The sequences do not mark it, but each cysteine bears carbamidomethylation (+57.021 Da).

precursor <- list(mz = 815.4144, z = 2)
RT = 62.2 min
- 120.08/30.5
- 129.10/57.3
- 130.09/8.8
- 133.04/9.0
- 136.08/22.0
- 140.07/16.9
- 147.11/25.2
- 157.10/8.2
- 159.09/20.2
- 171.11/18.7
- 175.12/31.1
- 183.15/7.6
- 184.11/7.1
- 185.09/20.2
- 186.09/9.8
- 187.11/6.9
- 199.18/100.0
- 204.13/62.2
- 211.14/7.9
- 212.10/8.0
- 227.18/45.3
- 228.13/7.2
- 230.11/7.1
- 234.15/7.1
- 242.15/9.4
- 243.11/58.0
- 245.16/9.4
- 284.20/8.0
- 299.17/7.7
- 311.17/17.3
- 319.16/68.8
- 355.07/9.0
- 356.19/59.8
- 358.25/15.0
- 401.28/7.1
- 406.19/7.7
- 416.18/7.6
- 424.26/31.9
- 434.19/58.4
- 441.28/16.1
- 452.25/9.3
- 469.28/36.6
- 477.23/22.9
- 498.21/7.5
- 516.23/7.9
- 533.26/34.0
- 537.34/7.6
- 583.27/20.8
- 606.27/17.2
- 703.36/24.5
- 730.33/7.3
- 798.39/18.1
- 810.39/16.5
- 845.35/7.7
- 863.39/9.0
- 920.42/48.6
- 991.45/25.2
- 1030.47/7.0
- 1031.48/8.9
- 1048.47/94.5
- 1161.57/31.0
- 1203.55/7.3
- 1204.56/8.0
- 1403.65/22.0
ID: ILGGQLGAGCGLVDN[+0.9840]GK, 0.99
Modified residues: deamidation on N15 | Chemical formula: C68H116N20O24S | Precursor error: -3.0 ppm | Protein: Reelin (DPMN_131701, A0A9D4FR46) | Position in protein: 262-278 | Measured neutral mass: 1628.814 Da | Order taken from the database: G4-Q5, G11-L12
Ion assignments: 129.10 y1-H2O; 130.09 y1-NH3; 133.04 Imm-C(cam); 147.11 y1; 171.11 internal LG; 186.09 internal GQ; 187.11 y2-NH3; 199.18 a2; 204.13 y2; 227.18 b2; 228.13 internal LGG; 242.15 internal QL; 243.11 internal GGQ; 284.20 b3; 299.17 internal GQL; 319.16 y3; 356.19 internal LGGQ; 416.18 y4-H2O; 434.19 y4; 441.28 a5; 452.25 b5-NH3; 469.28 b5; 516.23 y5-NH3; 533.26 y5; 703.36 y7; 863.39 y8; 920.42 y9; 991.45 y10; 1030.47 y11-H2O; 1048.47 y11; 1161.57 y12; 1403.65 y15

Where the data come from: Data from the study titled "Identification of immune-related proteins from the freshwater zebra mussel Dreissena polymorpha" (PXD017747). The biological material was derived from Dreissena polymorpha. Digestion protease: trypsin. MS used: Q Exactive HF.